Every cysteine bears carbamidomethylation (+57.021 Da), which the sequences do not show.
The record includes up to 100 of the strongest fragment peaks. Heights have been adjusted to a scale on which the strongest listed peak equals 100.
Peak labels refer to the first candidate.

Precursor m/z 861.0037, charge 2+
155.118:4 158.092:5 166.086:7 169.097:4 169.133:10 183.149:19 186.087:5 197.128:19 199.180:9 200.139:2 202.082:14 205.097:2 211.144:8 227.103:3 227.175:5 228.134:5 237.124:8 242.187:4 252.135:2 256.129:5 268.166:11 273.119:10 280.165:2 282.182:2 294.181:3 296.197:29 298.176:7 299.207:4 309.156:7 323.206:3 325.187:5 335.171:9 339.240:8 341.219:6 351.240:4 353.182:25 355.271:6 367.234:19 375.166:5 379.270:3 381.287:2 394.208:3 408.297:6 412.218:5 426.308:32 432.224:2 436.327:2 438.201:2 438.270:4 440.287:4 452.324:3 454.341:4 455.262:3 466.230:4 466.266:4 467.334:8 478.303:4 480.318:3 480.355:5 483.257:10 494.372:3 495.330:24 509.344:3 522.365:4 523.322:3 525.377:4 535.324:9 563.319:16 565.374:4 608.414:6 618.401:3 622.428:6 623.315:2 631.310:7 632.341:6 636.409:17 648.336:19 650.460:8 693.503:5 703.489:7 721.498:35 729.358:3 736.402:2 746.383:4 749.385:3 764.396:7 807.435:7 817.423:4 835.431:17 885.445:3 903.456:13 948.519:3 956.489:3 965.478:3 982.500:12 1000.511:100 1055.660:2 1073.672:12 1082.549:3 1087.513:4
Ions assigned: 166.086 -> y1, 237.124 -> y2, 438.201 -> y4, 648.336 -> y6, 749.385 -> y7, 903.456 -> y9, 1000.511 -> y10, 227.175 -> b2, 355.271 -> b3, 426.308 -> b4, 622.428 -> b6, 721.498 -> b7, 1073.672 -> b11, 631.310 -> y6-NH3, 885.445 -> y9-H2O, 982.500 -> y10-H2O, 1082.549 -> y11-NH3, 408.297 -> b4-H2O, 703.489 -> b7-H2O, 478.303 -> b10-NH3++, 1055.660 -> b11-H2O, 199.180 -> a2, 693.503 -> a7, 252.135 -> internal PPG, 256.129 -> internal PGT, 268.166 -> internal APV, 273.119 -> internal SNA, 280.165 -> internal PIS-H2O, 294.181 -> internal VPP, 296.197 -> internal PVV, 298.176 -> internal PIS, 353.182 -> internal PPGT, 367.234 -> internal APVV, 412.218 -> internal PISN, 466.266 -> internal PGTPI, 483.257 -> internal PISNA, 563.319 -> internal PPGTPI
First choice: LLKAPVVPPGTPISNAF (prob. 0.99)
Modified residues: none | Molecular formula: C82H133N19O21 | Calculated monoisotopic mass: 1719.9923 Da | Precursor mass error: +0.3 ppm | Protein match: Inositol-3-phosphate synthase (inos-1, G5ED01) | Precursor neutral mass: 1719.993 Da | Order taken from the database: P5-V6, P9-G10, P12-I13, S14-N15

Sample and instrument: This one is from Caenorhabditis elegans. Sample details: strain: syp-4::ha(ie29); gfp::cosa-1(meIs8); genotype: HA-tagged SYP-4, GFP-tagged COSA-1; material: meiotic nuclei from germline; time: young adult (48 hours after L1); medium: peptone-enriched nematode growth medium with E. coli OP50; treatment: bait: anti-HA antibody (SYP-4::HA); extract: anti-HA immunoprecipitation, in-gel digestion. Digestion enzyme: chymotrypsin.